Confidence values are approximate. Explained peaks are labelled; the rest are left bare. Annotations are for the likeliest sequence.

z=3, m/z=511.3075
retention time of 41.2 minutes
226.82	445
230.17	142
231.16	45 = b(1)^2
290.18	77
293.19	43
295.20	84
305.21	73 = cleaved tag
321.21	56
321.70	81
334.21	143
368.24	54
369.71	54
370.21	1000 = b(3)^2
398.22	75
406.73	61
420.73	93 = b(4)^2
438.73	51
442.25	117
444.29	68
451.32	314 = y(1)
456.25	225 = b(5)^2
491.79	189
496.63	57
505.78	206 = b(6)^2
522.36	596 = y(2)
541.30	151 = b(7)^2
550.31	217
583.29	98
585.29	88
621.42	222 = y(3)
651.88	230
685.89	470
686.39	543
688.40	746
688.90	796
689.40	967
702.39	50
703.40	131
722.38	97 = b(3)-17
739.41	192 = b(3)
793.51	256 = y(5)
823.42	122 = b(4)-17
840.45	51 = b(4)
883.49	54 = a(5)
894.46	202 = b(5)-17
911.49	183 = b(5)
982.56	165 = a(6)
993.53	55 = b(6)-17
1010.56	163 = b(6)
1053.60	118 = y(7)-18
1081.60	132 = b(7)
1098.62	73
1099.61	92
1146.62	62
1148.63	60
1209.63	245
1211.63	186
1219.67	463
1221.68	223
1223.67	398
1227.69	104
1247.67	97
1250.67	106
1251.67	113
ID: (tmtpro)-RYDTAVAK(tmtpro) (confidence 99%)
Calculated mass: 1530.9015 Da
Explained intensity: 36%
Backbone bonds with an ion: 6 of 7
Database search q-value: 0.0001
Source protein: Uncharacterized protein (Bd0225, Q6MR73)
Residues: 331-338
Neutral mass: 1530.901 Da
Order not shown by the fragments: Y2-D3

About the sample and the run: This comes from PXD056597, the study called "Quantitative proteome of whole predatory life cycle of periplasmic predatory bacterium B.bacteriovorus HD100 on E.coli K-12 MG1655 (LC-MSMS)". The sample is from Bdellovibrio bacteriovorus HD100. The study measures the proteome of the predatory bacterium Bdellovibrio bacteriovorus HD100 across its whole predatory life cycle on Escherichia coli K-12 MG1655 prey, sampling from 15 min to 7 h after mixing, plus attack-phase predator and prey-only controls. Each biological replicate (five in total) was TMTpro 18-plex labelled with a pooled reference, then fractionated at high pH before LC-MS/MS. Conditions of this sample: strain: HD100 and K-12 MG1655; material: cell pellet; genotype: wild type; medium: Ca/HEPES buffer. Proteins were subjected to digestion with trypsin. For these measurements the instrument was Orbitrap Fusion Lumos.